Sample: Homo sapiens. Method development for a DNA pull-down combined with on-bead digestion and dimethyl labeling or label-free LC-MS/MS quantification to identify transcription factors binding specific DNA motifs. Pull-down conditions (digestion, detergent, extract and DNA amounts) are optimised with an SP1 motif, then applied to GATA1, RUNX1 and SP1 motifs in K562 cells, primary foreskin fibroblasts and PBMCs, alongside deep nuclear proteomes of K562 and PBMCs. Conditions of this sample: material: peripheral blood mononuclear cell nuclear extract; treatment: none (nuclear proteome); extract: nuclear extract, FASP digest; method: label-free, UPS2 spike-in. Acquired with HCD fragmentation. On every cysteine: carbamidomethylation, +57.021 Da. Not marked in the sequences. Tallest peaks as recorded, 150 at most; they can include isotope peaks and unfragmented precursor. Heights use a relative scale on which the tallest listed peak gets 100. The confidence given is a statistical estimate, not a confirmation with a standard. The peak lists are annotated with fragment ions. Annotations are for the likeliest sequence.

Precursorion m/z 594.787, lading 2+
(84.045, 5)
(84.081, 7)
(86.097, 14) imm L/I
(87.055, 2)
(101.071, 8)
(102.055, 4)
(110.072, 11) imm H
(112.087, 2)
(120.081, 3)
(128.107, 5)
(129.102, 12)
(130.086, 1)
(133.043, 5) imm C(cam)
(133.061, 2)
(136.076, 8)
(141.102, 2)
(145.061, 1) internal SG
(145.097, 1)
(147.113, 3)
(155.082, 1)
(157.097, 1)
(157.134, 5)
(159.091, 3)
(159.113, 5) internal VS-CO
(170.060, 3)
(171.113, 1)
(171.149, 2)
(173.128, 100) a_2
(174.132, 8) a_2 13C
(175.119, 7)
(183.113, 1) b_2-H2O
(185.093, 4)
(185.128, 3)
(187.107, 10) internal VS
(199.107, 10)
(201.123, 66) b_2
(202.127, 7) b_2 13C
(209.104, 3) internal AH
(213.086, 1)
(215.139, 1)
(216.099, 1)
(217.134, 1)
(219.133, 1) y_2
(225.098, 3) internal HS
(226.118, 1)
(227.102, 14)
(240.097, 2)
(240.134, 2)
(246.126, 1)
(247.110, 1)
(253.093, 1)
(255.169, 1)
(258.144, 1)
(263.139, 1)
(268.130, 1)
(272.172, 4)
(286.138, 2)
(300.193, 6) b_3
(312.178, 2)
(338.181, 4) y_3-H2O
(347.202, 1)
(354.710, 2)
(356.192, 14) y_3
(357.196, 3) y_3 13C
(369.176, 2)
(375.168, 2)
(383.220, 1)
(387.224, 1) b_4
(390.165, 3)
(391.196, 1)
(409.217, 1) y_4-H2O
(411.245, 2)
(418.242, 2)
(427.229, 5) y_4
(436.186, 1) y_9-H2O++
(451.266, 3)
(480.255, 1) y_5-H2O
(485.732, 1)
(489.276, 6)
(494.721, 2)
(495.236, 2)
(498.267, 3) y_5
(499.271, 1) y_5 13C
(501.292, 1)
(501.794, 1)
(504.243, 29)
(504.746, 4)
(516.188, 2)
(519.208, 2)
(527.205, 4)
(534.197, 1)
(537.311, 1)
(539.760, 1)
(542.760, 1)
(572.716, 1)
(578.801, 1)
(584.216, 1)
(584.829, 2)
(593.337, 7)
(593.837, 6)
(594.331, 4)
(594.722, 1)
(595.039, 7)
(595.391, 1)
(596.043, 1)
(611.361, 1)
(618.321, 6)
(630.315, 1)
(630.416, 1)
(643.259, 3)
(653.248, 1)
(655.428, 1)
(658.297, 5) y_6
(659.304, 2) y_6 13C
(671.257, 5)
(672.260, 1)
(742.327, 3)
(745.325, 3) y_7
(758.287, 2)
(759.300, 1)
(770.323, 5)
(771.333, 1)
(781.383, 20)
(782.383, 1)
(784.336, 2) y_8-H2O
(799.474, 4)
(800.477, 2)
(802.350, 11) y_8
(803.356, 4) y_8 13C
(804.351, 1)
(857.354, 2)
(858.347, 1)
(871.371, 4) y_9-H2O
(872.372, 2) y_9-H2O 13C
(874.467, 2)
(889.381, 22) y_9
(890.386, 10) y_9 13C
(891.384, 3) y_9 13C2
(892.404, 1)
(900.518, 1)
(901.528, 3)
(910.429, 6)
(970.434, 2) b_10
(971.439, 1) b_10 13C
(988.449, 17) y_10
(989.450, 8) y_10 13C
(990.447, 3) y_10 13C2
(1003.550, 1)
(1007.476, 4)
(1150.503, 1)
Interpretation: TVVSGSCAAHSL [99%]
PTMs: only the fixed ones | Calculated mass: 1187.5605 Da | Explained intensity: 53% | Backbone bonds with an ion: 9 of 11 | Protein match: Protein RCC2 (RCC2, Q9P258) | Protein's organism: Homo sapiens | Residues the ladder does not order: T1-V2, S11-L12